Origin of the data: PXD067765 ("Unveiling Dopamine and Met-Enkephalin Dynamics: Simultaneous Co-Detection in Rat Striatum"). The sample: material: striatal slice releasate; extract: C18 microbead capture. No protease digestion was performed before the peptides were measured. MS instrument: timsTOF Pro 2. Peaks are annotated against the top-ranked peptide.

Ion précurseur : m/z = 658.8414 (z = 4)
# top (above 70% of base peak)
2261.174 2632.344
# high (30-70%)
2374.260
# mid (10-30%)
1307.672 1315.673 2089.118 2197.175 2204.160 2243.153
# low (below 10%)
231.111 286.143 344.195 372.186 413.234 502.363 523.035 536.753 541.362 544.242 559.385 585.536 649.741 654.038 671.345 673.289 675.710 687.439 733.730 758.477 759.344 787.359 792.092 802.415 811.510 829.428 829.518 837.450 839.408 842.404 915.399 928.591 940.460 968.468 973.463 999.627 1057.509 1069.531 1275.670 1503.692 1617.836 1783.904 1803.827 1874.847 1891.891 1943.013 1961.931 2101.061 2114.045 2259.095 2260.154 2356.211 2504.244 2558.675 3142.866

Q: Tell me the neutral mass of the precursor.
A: In daltons, 2631.336, from (m/z − 1.00728) × 4.

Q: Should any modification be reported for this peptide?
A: Reportable modification: yes; cyclisation to pyroglutamate on the N-terminus and oxidation on M13.

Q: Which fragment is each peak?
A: 502.363 [y4], 559.385 [y5], 687.439 [y6], 758.477 [y7], 829.518 [y8], 928.591 [y9], 999.627 [y10], 1275.670 [y12], 654.038 [y18³⁺], 2089.118 [y19], 2204.160 [y20], 2261.174 [y21], 2374.260 [y22], 792.092 [y22³⁺], 372.186 [b3], 544.242 [b5], 673.289 [b6], 1803.827 [b16], 1874.847 [b17], 973.463 [b18²⁺], 2259.095 [b21], 829.428 [b23³⁺], 1943.013 [y18-NH3], 2197.175 [y21-CH4SO], 2243.153 [y21-H2O], 2356.211 [y22-H2O], 2504.244 [y23-NH3], 2114.045 [b20-NH3], 1057.509 [b20-NH3²⁺], 231.111 [a2], 344.195 [a3], 2632.344 [precursor], 286.143 [int LGD]

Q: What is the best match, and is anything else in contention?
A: [Gln->pyro-Glu]-QFLGDEETVRKAM[Oxidation]EAVAAQGKVKK
Posterior probability: 0.99